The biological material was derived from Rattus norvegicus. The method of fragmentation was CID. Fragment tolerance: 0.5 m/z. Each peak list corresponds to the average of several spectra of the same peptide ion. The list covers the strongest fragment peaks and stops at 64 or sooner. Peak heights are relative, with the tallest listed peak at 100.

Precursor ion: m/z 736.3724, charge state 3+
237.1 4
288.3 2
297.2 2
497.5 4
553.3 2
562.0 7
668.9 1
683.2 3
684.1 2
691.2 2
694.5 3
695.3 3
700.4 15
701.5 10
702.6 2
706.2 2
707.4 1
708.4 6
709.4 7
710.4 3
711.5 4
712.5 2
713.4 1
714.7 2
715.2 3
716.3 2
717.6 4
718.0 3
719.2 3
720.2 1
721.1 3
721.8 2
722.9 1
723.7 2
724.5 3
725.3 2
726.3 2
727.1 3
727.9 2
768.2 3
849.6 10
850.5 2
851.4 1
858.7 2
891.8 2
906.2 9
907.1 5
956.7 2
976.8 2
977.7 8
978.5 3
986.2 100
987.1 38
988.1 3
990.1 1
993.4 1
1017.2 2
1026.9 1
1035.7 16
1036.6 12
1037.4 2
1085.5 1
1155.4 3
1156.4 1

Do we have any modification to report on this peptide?
Yes; carbamidomethylation on C3.

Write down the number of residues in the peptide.
It contains 18 residues.

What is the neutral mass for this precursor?
Mass (neutral) 2206.095 Da, computed as (m/z − 1.00728) × 3.

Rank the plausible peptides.
HVC[+57.0215]IYLGLEEREPHLGER
Match confidence: 0.99
Alternatives: none close

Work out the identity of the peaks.
237.1 (b(2)) | 497.5 (y(8)^2) | 562.0 (y(9)^2) | 708.4 (y(6)) | 711.5 (y(12)^2) | 849.6 (y(14)^2) | 906.2 (y(15)^2) | 986.2 (y(16)^2) | 1035.7 (y(17)^2)

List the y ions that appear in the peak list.
y6, y8, y9, y12, y14, y15, y16 and y17.

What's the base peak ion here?
The ion observed at m/z 986.2 is y(16)^2. It represents the last 16 residues (CIYLGLEEREPHLGER), charge 2+.

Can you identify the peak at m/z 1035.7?
That's y(17)^2 at m/z 1035.7, in other words the last 17 residues (VCIYLGLEEREPHLGER), charge 2+.

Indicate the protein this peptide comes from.
Nicotinate phosphoribosyltransferase (Naprt, Q6XQN1), residues 252 to 269.